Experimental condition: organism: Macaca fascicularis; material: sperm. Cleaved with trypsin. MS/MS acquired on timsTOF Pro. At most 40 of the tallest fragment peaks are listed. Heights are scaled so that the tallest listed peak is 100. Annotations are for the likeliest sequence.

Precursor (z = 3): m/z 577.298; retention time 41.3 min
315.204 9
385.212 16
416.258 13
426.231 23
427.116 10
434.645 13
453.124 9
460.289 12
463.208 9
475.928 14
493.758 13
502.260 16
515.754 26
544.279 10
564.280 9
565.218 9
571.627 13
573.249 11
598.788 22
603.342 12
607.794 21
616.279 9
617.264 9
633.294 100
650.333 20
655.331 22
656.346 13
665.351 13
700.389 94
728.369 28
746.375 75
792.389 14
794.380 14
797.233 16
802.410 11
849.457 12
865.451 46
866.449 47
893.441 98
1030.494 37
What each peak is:
- y5+, 603.342
- y6+, 700.389
- b5+, 633.294
- b6+, 746.375
- b7+, 893.441
- b8+, 1030.494
- b8++, 515.754
- b9++, 564.280
- b10++, 607.794
- b12++, 728.369
- b13++, 792.389
- b10-H2O++, 598.788
- b11-H2O++, 655.331
- a7+, 865.451
- parent-NH3+++, 571.627
- internal PSLQ, 426.231
- a7+ 13C, 866.449
Candidate peptides:
1) RVDFDIFHPSLQQK [almost certain]
Modified residues: none
Molecular formula: C79H120N22O22
Monoisotopic mass: 1728.8948 Da
Bonds covered: 8 of 13
Observed mass: 1728.872 Da